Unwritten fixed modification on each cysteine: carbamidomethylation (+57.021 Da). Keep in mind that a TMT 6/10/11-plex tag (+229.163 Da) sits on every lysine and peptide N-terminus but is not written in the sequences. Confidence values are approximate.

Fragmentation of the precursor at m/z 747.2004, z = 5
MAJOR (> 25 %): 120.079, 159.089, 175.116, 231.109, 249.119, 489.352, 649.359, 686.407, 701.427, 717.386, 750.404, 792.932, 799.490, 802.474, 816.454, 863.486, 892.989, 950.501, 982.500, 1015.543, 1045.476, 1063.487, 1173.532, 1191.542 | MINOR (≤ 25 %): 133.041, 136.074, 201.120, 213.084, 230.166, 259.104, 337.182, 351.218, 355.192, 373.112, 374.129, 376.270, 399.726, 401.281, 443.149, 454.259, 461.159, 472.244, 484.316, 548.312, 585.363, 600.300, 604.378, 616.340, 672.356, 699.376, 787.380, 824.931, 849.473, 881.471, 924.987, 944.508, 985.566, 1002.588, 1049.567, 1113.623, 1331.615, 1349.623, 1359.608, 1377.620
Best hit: VGTETVQAPGSLVISAYAVCPDITATVTPDLK
Conf.: 90%
Not ruled out: n/a
Molecular formula: C160[13C]8H277N37[15N]2O53S; Calculated mass: 3731.0109 Da; Precursor mass error: -12.1 ppm; Backbone bonds with an ion: 11 of 31; Source protein: Phosphoribosylformylglycinamidine synthase (Pfas, Q5SUR0); Species: Mus musculus
Matched peaks: 133.041 (C(cam) immonium); 136.074 (Y immonium); 230.166 (cleaved tag); 351.218 (y(4)++); 355.192 (int. PGSL); 373.112 (int. CPD); 376.270 (y(1)); 454.259 (int. PGSLV); 489.352 (y(2)); 604.378 (y(3)); 616.340 (b(4)); 699.376 (b(5)-H2O); 701.427 (y(4)); 717.386 (b(5)); 802.474 (y(5)); 816.454 (b(6)); 944.508 (b(7)); 985.566 (y(7)-NH3); 1002.588 (y(7)); 1015.543 (b(8))

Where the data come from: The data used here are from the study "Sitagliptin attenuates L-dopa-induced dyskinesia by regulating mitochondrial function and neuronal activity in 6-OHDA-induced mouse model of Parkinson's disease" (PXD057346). The sample is from Mus musculus. Sample conditions: run type: fraction series; material: striatum; mixed conditions: vehicle + L-dopa and sitagliptin + L-dopa; fraction: fraction 09. Proteolysis was carried out with trypsin. These are HCD spectra acquired on Orbitrap Exploris 240.